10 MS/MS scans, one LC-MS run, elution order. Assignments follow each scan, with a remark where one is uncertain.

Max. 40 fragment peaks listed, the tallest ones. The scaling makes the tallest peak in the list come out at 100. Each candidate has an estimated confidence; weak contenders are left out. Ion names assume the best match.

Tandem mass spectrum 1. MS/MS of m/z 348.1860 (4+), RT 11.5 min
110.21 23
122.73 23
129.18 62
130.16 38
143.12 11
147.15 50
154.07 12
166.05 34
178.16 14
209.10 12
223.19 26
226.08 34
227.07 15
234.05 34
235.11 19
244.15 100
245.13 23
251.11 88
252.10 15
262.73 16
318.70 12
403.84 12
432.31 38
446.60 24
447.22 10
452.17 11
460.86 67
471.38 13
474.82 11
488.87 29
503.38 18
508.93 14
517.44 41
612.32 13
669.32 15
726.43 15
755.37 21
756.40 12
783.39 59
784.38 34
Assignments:
m/z 110.21: immonium H
m/z 122.73: y2++
m/z 129.18: y1-H2O
m/z 147.15: y1
m/z 223.19: a2
m/z 226.08: y2-H2O
m/z 244.15: y2
m/z 251.11: b2
m/z 318.70: b5++
m/z 471.38: y5
m/z 488.87: b9++
m/z 517.44: b10++
Putative peptide: LHNDRPEGGGIPK, probability 98%
Bonds covered: 7 of 12

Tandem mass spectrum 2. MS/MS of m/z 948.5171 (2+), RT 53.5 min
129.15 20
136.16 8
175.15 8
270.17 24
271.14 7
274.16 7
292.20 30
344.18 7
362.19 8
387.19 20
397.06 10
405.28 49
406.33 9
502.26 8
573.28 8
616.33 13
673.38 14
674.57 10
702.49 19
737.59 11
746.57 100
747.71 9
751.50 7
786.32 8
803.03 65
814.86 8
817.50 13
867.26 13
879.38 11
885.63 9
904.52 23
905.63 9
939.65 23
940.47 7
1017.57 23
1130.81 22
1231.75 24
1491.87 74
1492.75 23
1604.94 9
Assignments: nothing assigned
Putative peptide: no reliable match

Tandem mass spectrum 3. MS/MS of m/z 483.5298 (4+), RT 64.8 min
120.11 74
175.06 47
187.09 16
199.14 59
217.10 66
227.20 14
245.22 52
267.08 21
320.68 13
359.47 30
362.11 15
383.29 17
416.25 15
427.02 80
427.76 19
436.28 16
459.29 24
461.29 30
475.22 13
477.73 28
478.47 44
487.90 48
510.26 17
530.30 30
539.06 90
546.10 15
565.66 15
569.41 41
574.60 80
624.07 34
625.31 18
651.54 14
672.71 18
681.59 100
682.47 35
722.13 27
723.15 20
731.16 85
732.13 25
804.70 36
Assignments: nothing assigned
Putative peptide: no confident match

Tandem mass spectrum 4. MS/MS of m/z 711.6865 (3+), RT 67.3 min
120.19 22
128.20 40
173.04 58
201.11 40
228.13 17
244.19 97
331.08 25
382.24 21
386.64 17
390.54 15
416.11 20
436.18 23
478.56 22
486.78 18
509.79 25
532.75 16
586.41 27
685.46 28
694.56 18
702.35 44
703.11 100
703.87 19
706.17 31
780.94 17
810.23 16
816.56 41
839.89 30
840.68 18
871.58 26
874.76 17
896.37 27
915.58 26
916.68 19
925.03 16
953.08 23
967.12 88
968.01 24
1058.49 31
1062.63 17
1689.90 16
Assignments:
m/z 120.19: immonium F
m/z 173.04: a2
m/z 201.11: b2
m/z 244.19: y2
m/z 486.78: b8++
m/z 586.41: y5
m/z 685.46: y6
m/z 816.56: y7
m/z 915.58: y8
m/z 967.12: y16++
m/z 1062.63: y9
m/z 1689.90: y14-NH3
Putative peptide: VTPERDNC[+57.0215]VFVMVNLDPK, probability 90%
Bonds covered: 8 of 17

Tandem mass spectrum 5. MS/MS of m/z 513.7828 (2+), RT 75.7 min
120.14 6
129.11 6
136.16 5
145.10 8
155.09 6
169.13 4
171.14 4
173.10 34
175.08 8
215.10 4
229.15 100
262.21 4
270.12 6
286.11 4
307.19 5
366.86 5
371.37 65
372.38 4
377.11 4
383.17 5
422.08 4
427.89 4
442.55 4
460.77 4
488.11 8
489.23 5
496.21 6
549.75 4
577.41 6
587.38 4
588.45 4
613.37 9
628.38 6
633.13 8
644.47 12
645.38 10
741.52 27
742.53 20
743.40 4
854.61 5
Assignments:
m/z 175.08: y1
m/z 229.15: b2
m/z 286.11: b3
m/z 371.37: y7++
m/z 383.17: b4
m/z 644.47: y6
m/z 741.52: y7
Putative peptide: LDGPEIGAVR, probability 55%

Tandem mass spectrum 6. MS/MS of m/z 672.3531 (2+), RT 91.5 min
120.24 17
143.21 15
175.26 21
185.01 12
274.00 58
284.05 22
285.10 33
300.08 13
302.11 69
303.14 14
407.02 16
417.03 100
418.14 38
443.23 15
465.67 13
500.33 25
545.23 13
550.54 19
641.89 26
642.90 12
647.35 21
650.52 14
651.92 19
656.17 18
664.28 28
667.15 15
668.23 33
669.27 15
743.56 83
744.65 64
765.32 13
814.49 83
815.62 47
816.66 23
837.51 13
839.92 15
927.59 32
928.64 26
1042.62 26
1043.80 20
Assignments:
m/z 175.26: y1
m/z 274.00: a2 or y2
m/z 284.05: b2-H2O
m/z 302.11: b2
m/z 417.03: b3
m/z 418.14: b3 isotope
m/z 500.33: y4
m/z 743.56: y7
m/z 814.49: y8
m/z 815.62: y8 isotope
m/z 927.59: y9
m/z 1042.62: y10
m/z 1043.80: y10 isotope
Putative peptide: DWDLAGADLIVR, probability 95%
Bonds covered: 6 of 11

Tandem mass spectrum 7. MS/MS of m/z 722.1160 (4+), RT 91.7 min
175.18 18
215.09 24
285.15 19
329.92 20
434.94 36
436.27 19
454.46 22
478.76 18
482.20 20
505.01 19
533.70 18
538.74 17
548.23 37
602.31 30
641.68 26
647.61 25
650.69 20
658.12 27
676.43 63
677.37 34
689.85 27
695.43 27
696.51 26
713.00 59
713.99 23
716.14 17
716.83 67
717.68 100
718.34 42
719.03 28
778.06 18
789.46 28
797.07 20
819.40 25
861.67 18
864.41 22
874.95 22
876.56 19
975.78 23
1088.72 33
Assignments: nothing assigned
Putative peptide: unknown

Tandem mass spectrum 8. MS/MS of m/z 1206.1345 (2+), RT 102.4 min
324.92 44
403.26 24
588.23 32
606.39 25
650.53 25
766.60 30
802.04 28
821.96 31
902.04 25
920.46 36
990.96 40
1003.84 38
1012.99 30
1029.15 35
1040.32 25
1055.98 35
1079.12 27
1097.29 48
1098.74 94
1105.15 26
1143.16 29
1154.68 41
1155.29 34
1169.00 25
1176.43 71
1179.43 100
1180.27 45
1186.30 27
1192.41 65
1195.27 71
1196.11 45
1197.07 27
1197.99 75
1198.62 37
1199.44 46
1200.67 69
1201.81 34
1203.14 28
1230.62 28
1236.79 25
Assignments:
m/z 606.39: y10++
m/z 1029.15: b9
m/z 1040.32: y18++
m/z 1199.44: b11
Putative peptide: FLAGERILEAVRQANEEHATR via the M+1 peak, probability 20%; alternatively AANYLSVGQIYLYDNPLLVER, probability 5%
Different peptides fit this precursor.

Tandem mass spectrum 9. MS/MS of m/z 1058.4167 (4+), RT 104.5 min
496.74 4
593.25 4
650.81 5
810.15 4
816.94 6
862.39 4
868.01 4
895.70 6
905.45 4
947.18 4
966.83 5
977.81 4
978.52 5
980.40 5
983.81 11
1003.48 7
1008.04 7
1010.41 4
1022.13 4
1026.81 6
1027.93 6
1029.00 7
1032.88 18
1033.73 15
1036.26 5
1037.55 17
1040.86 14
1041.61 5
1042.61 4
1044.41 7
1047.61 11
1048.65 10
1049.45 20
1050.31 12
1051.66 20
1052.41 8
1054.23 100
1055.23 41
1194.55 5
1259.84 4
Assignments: nothing assigned
Putative peptide: unassigned

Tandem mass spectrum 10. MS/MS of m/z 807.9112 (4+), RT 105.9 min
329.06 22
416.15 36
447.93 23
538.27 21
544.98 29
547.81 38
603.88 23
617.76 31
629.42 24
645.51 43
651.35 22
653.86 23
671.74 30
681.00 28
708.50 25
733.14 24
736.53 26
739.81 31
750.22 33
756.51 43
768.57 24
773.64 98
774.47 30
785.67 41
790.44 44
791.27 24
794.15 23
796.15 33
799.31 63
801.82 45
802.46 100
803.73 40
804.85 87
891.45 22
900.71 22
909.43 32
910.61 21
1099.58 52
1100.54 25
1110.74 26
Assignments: nothing assigned
Putative peptide: no confident match

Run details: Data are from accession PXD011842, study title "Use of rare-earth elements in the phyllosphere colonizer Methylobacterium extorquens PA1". Biological source: Methylorubrum extorquens PA1. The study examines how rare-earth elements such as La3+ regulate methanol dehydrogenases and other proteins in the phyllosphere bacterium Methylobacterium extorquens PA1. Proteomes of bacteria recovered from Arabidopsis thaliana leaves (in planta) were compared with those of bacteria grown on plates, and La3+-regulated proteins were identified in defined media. Digested with trypsin. For these measurements the instrument was Orbitrap Fusion and fragmentation was done by HCD. Fragments were measured at unit resolution, so match them within 0.5 m/z.